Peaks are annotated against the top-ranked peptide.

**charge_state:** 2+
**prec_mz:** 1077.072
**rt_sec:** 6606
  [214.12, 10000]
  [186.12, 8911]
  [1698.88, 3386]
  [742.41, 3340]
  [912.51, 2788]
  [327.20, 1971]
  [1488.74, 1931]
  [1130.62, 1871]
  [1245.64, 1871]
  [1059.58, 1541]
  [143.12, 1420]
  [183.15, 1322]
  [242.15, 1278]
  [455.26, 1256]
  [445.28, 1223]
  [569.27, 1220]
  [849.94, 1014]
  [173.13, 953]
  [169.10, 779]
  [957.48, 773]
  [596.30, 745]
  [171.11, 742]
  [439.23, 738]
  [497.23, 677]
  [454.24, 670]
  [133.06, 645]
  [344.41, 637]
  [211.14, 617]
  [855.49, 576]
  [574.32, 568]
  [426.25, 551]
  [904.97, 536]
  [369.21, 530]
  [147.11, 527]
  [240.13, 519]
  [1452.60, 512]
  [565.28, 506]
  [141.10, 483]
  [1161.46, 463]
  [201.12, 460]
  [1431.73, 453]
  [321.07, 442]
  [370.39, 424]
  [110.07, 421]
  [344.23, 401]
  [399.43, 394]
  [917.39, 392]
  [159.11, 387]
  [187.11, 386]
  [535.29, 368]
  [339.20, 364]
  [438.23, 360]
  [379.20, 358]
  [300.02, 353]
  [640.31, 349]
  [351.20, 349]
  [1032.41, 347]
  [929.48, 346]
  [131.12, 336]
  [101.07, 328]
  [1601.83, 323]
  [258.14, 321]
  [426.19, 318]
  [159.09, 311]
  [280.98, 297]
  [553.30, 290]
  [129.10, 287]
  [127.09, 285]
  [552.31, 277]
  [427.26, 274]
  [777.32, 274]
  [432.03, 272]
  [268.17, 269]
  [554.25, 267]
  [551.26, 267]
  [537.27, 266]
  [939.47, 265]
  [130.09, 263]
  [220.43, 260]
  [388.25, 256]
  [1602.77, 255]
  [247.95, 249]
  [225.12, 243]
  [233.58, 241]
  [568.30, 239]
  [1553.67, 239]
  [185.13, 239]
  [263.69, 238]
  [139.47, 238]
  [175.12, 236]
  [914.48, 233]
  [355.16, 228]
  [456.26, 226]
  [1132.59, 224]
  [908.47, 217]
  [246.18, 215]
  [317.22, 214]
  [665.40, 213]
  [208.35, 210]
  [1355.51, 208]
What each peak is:
y1+ +K	147.11
y2+ +V	246.18
y3+ +A	317.22
y4+ +A	388.25
y5+ +G	445.28
y6+ +E	574.32
y8+ +PA	742.41
y9+ +L	855.49
y10+ +G	912.51
y11+ +F	1059.58
y12+ +A	1130.62
y13+ +D	1245.64
y14+ +W	1431.73
y15+ +G	1488.74
y16+ +I	1601.83
y17+ +P	1698.88
y17++	849.94
b2+ +NV	214.12
b3+ +L	327.20
b4+ +Q	455.26
b5+ +P	552.31
b6+ +I	665.40
y1-H2O+	129.10
y1-NH3+	130.09
y18-H2O++	904.97
b4-NH3+	438.23
b5-NH3+	535.29
a2+	186.12
PA-CO internal	141.10
IG-CO internal	143.12
PA internal	169.10
IG internal	171.11
PI-CO internal	183.15
PI internal	211.14
LQ internal	242.15
PIG internal	268.17
LQP internal	339.20
PAEG internal	355.16
PAEGA internal	426.19
PAEGAA internal	497.23
PIGWD internal	569.27
PIGWDA internal	640.31
Q immonium	101.07
W immonium	159.09
Sequence: NVLQPIGWDAFGLPAEGAAVK (very strong)
PTMs: none
Chemical formula: C100H153N25O28
Explained intensity: 73%
Neutral mass: 2152.129 Da
Order not shown by the fragments: N1-V2, P14-A15

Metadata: Sample conditions: material: cell-free expression reaction (PURE system); time: 16 h at 37 °C; extract: tryptic digest. Proteolytic enzyme: trypsin. Acquisition instrument: Q Exactive.